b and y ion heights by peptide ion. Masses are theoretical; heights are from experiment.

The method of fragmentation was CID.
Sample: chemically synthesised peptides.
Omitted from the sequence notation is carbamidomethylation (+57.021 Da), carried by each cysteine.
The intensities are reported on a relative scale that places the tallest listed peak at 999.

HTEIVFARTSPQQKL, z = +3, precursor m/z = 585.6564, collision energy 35
(239.114 : 215) b2
(241.124 : 19) b4++
(260.197 : 124) y2
(290.658 : 5) b5++
(307.187 : 10) y5++
(364.192 : 6) b6++
(368.156 : 24) b3
(388.255 : 36) y3
(399.711 : 9) b7++
(401.227 : 7) y7++
(477.761 : 56) b8++
(481.241 : 73) b4
(514.796 : 33) y9++
(516.314 : 9) y4
(528.285 : 34) b9++
(571.801 : 211) b10++
(588.330 : 8) y10++
(613.367 : 87) y5
(620.328 : 88) b11++
(684.357 : 642) b12++
(694.406 : 225) y12++
(700.399 : 24) y6
(727.377 : 29) b6
(748.386 : 557) b13++
(758.928 : 777) y13++
(798.414 : 16) b7
(801.446 : 66) y7
(809.452 : 999) y14++
(812.434 : 182) b14++
(954.516 : 10) b8
(957.548 : 9) y8
(1028.585 : 14) y9
(1055.563 : 8) b9
(1142.595 : 40) b10
(1175.653 : 15) y10
(1239.648 : 2) b11
(1274.722 : 5) y11
(1367.707 : 7) b12

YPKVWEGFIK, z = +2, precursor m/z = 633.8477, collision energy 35
(260.197 : 34) y2
(261.123 : 44) b2
(297.168 : 5) y5++
(389.218 : 76) b3
(390.208 : 16) y6++
(402.208 : 8) b6++
(407.265 : 13) y3
(439.742 : 2) y7++
(464.287 : 136) y4
(488.287 : 175) b4
(503.790 : 999) y8++
(504.253 : 249) b8++
(552.316 : 631) y9++
(560.795 : 32) b9++
(593.329 : 75) y5
(674.366 : 30) b5
(779.409 : 531) y6
(803.409 : 93) b6
(860.430 : 62) b7
(878.477 : 434) y7
(1006.572 : 229) y8
(1007.499 : 165) b8
(1103.625 : 21) y9
(1120.583 : 135) b9

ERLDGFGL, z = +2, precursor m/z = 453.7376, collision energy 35
(132.102 : 197) y1
(189.123 : 999) y2
(286.145 : 149) b5++
(286.151 : 149) b2
(336.192 : 378) y3
(359.680 : 23) b6++
(388.190 : 646) b7++
(393.213 : 52) y4
(399.235 : 230) b3
(508.240 : 292) y5
(514.262 : 74) b4
(571.283 : 220) b5
(621.324 : 231) y6
(718.352 : 903) b6
(775.373 : 720) b7
(777.425 : 12) y7

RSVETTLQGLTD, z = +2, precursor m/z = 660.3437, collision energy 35
(235.092 : 158) y2
(244.140 : 4) b2
(337.677 : 5) b6++
(343.209 : 30) b3
(348.177 : 18) y3
(394.219 : 4) b7++
(405.198 : 73) y4
(458.248 : 23) b8++
(472.251 : 79) b4
(486.759 : 117) b9++
(533.257 : 166) y5
(543.301 : 370) b10++
(573.299 : 78) b5
(593.825 : 999) b11++
(646.341 : 96) y6
(674.347 : 63) b6
(747.388 : 34) y7
(787.431 : 223) b7
(848.436 : 45) y8
(915.489 : 309) b8
(972.511 : 95) b9
(977.479 : 29) y9
(1076.547 : 5) y10
(1085.595 : 547) b10
(1186.643 : 4) b11

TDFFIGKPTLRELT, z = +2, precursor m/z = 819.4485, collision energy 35
(233.150 : 3) y2
(362.192 : 8) y3
(364.150 : 194) b3
(405.213 : 1) b7++
(415.243 : 3) y7++
(479.290 : 7) y8++
(504.263 : 1) b9++
(507.801 : 11) y9++
(511.219 : 198) b4
(518.293 : 54) y4
(564.343 : 45) y10++
(624.303 : 173) b5
(631.377 : 29) y5
(637.877 : 127) y11++
(638.856 : 55) b11++
(681.324 : 55) b6
(703.377 : 156) b12++
(711.411 : 899) y12++
(732.425 : 30) y6
(759.919 : 415) b13++
(768.925 : 60) y13++
(809.419 : 31) b7
(829.478 : 999) y7
(906.472 : 9) b8
(957.573 : 135) y8
(1007.520 : 9) b9
(1014.594 : 839) y9
(1120.604 : 19) b10
(1127.678 : 221) y10
(1274.747 : 33) y11
(1276.705 : 13) b11
(1405.747 : 5) b12
(1421.815 : 10) y12
(1518.832 : 2) b13

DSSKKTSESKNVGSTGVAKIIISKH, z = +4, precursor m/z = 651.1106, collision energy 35
(186.106 : 3) y3++
(203.066 : 4) b2
(216.450 : 60) b6+++
(237.490 : 3) y6+++
(245.461 : 13) b7+++
(280.188 : 6) y7+++
(284.172 : 11) y2
(290.098 : 3) b3
(299.190 : 9) y5++
(317.486 : 6) b9+++
(324.172 : 6) b6++
(336.890 : 5) y9+++
(355.732 : 28) y6++
(355.897 : 28) y10+++
(360.184 : 4) b10+++
(371.204 : 26) y3
(389.580 : 8) y11+++
(398.198 : 6) b11+++
(418.193 : 12) b4
(431.221 : 9) b12+++
(432.209 : 12) b8++
(450.228 : 10) b13+++
(455.298 : 28) y8++
(470.621 : 13) y14+++
(479.239 : 11) b14+++
(484.288 : 53) y4
(508.635 : 8) y15+++
(533.343 : 17) y10++
(539.772 : 245) b10++
(546.288 : 41) b5
(551.333 : 40) y16+++
(564.951 : 33) b17+++
(580.344 : 280) y17+++
(588.630 : 69) b18+++
(596.794 : 30) b11++
(597.372 : 129) y5
(623.358 : 143) y18+++
(627.382 : 90) y12++
(655.893 : 22) y13++
(669.023 : 94) b20+++
(674.839 : 50) b13++
(705.427 : 101) y14++
(706.718 : 57) b21+++
(710.456 : 96) y6
(718.355 : 34) b14++
(728.750 : 92) y21+++
(734.368 : 34) b7
(744.413 : 149) b22+++
(762.449 : 424) y15++
(768.879 : 73) b15++
(771.448 : 47) y22+++
(773.424 : 106) b23+++
(797.389 : 70) b16++
(800.459 : 46) y23+++
(816.122 : 999) b24+++
(826.496 : 26) y16++
(829.469 : 32) y24+++
(838.551 : 62) y7
(846.924 : 99) b17++
(863.411 : 125) b8
(870.012 : 45) y17++
(882.442 : 151) b18++
(909.588 : 32) y8
(934.534 : 12) y18++
(946.490 : 80) b19++
(950.443 : 36) b9
(1008.656 : 6) y9
(1028.573 : 13) y20++
(1059.574 : 82) b21++
(1065.678 : 9) y10
(1078.537 : 21) b10
(1092.621 : 7) y21++
(1116.116 : 182) b22++
(1156.668 : 19) y22++
(1159.632 : 117) b23++
(1166.726 : 3) y11
(1192.580 : 1) b11
(1223.679 : 1) b24++
(1243.700 : 1) y24++
(1253.758 : 1) y12
(1291.649 : 3) b12
(1310.779 : 3) y13
(1348.670 : 4) b13
(1435.702 : 1) b14
(1523.890 : 1) y15
(1593.771 : 1) b16
(1763.877 : 1) b18

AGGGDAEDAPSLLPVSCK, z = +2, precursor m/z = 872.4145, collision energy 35
(307.143 : 21) y2
(358.136 : 38) b5
(394.175 : 93) y3
(429.173 : 21) b6
(493.244 : 8) y4
(558.215 : 71) b7
(590.297 : 999) y5
(658.332 : 2) y12++
(673.242 : 121) b8
(693.850 : 2) y13++
(703.381 : 237) y6
(744.279 : 224) b9
(751.364 : 2) y14++
(808.385 : 16) y16++
(816.465 : 22) y7
(836.896 : 10) y17++
(841.332 : 6) b10
(903.497 : 15) y8
(928.364 : 12) b11
(1000.550 : 699) y9
(1041.448 : 134) b12
(1071.587 : 192) y10
(1154.532 : 567) b13
(1186.614 : 220) y11
(1251.585 : 6) b14
(1315.656 : 78) y12
(1350.654 : 75) b15
(1386.693 : 44) y13
(1437.686 : 22) b16
(1501.720 : 1) y14
(1597.716 : 11) b17
(1615.763 : 2) y16

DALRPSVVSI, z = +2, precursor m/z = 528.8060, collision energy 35
(187.071 : 50) b2
(219.134 : 480) y2
(277.158 : 1) b5++
(300.155 : 32) b3
(318.202 : 143) y3
(320.674 : 1) b6++
(370.208 : 9) b7++
(379.232 : 2) y7++
(417.271 : 9) y4
(419.743 : 169) b8++
(435.774 : 15) y8++
(456.257 : 234) b4
(463.259 : 934) b9++
(471.293 : 6) y9++
(504.303 : 2) y5
(553.309 : 3) b5
(601.356 : 225) y6
(640.341 : 15) b6
(739.410 : 333) b7
(757.457 : 52) y7
(838.478 : 999) b8
(870.541 : 25) y8
(925.510 : 193) b9
(941.578 : 1) y9